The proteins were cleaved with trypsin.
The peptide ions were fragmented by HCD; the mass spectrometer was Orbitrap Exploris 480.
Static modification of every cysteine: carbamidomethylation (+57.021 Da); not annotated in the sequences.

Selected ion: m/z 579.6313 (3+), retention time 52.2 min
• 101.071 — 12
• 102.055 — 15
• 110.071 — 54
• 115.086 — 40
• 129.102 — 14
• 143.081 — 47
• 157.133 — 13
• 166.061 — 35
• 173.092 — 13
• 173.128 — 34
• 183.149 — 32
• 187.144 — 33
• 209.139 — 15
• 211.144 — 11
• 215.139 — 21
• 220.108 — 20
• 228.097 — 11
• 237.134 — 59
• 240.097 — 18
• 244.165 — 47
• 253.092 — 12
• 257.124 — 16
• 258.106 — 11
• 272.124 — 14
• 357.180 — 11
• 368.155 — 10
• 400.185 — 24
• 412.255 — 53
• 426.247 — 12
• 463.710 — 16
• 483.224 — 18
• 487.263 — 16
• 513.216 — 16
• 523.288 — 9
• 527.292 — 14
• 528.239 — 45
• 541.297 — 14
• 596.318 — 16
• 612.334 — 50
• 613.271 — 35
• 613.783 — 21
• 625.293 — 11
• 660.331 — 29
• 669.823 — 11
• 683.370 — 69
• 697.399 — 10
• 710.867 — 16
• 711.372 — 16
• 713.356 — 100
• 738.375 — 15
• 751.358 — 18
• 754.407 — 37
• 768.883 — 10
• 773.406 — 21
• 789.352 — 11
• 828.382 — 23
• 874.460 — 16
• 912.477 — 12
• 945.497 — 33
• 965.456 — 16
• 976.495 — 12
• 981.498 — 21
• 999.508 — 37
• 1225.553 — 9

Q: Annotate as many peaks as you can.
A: 101.071 -> Q immonium, 102.055 -> E immonium, 115.086 -> a2, 129.102 -> y1-H2O, 143.081 -> b2, 244.165 -> y2, 272.124 -> b3, 400.185 -> b4, 412.255 -> y4, 523.288 -> y5-H2O, 528.239 -> b5, 541.297 -> y5, 596.318 -> y13-H2O²⁺, 612.334 -> y6, 625.293 -> b6, 683.370 -> y7, 738.375 -> b7, 754.407 -> y8, 912.477 -> y10, 981.498 -> y11-H2O, 999.508 -> y11

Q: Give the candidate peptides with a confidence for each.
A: AAEQQPISGTAAAEPAPK
ID confidence: almost certain, 99%
Probable second peptide in the scan: VHYLPYHDPESPAGR [z=3] - 237.134 -> b2, 487.263 -> y5, 713.356 -> y7, 828.382 -> y8, 1225.553 -> y11